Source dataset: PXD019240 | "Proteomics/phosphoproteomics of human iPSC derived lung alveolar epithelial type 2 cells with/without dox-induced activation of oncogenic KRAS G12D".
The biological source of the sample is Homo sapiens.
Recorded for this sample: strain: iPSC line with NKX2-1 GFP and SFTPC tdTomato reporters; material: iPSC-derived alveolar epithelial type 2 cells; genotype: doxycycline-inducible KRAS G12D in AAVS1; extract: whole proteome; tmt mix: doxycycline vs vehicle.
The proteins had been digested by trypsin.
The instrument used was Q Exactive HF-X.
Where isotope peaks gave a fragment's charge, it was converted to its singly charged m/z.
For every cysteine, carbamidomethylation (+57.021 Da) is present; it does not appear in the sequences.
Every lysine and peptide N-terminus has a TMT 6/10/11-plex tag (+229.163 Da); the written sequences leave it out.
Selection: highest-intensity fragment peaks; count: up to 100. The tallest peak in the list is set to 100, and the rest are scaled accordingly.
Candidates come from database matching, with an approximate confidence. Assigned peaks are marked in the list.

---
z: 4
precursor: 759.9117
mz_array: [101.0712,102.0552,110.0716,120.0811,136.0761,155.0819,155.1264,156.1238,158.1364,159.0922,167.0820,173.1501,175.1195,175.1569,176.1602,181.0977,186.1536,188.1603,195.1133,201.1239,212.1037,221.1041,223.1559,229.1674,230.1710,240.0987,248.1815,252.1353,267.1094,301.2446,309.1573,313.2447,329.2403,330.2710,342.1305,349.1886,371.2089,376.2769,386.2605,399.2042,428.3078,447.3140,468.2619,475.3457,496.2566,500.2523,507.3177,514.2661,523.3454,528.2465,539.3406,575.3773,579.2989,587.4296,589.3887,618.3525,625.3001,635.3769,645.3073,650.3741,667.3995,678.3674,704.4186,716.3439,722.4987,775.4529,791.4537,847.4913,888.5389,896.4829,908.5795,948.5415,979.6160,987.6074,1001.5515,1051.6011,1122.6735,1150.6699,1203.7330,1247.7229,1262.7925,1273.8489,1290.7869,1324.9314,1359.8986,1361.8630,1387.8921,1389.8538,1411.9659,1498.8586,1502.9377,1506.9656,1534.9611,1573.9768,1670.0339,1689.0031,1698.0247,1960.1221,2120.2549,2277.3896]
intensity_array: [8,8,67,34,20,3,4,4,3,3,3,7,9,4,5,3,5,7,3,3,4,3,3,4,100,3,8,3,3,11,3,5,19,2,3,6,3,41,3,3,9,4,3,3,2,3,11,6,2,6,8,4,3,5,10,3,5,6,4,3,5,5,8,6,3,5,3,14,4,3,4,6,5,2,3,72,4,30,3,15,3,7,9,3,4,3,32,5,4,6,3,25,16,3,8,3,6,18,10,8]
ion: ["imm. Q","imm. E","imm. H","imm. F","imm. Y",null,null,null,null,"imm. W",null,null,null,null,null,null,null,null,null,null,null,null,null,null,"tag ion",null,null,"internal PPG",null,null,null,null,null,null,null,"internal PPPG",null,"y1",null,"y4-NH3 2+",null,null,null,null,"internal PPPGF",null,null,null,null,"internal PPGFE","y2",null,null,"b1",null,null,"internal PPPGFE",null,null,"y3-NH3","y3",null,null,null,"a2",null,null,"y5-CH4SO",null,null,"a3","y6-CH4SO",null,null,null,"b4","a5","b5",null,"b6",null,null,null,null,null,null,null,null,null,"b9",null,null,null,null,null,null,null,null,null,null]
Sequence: KYWDVPPPGFEHITPM(+15.99)QYK [90%]
PTMs: oxidation on M16
Chemical formula: C136[13C]12H217N28[15N]3O35S
Precursor mass error: -0.4 ppm
Intensity explained: 53%
Source protein: Splicing factor U2AF 65 kDa subunit (U2AF2, P26368)
Position in protein: 90-108